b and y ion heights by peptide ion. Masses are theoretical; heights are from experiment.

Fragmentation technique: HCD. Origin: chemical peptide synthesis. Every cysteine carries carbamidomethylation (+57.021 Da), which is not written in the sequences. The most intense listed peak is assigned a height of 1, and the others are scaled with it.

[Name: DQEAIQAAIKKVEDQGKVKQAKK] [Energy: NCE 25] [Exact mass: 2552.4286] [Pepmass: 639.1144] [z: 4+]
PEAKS
[147.113,0.10] "y1"
[244.093,0.32] "b2"
[373.135,0.10] "b3"
[444.173,0.06] "b4"
[495.963,0.02] "y13^3"
[507.825,0.06] "y9^2"
[666.400,0.23] "y18^3"
[679.394,0.04] "y12^2"
[704.095,0.28] "y19^3"
[727.774,0.52] "y20^3"
[770.404,0.06] "b14^2"
[770.788,1.00] "y21^3"
[803.115,0.04] "b22^3"
[807.489,0.03] "y14^2"
[935.068,0.04] "y17^2"

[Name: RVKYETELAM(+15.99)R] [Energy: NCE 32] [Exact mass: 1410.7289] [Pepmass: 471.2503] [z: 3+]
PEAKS
[175.119,0.81] "y1"
[197.099,0.04] "y3^2"
[253.641,0.06] "y4^2"
[256.177,0.44] "b2"
[274.171,0.25] "b4^2"
[322.154,0.19] "y2"
[338.692,0.29] "b5^2"
[384.272,0.67] "b3"
[389.216,0.27] "b6^2"
[393.191,0.90] "y3"
[453.738,0.30] "b7^2"
[506.276,1.00] "y4"
[510.280,0.14] "b8^2"
[545.798,0.04] "b9^2"
[547.335,0.32] "b4"
[635.318,0.60] "y5"
[676.378,0.67] "b5"
[736.366,0.40] "y6"
[777.425,0.12] "b6"
[865.408,0.08] "y7"
[906.468,0.29] "b7"

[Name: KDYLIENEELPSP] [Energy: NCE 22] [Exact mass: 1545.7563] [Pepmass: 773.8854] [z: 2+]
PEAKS
[116.071,0.18] "y1"
[203.103,0.02] "y2"
[244.129,0.01] "b2"
[300.155,0.91] "y3"
[407.193,0.01] "b3"
[413.239,0.07] "y4"
[520.277,0.04] "b4"
[542.282,0.01] "y5"
[567.769,0.03] "b9^2"
[624.311,0.05] "b10^2"
[633.361,0.17] "b5"
[671.325,0.01] "y6"
[672.838,0.07] "b11^2"
[716.354,0.14] "b12^2"
[762.403,0.04] "b6"
[785.368,0.02] "y7"
[876.446,0.02] "b7"
[914.410,0.07] "y8"
[1005.489,0.02] "b8"
[1027.494,0.02] "y9"
[1134.531,0.11] "b9"
[1247.615,1.00] "b10"
[1431.700,0.15] "b12"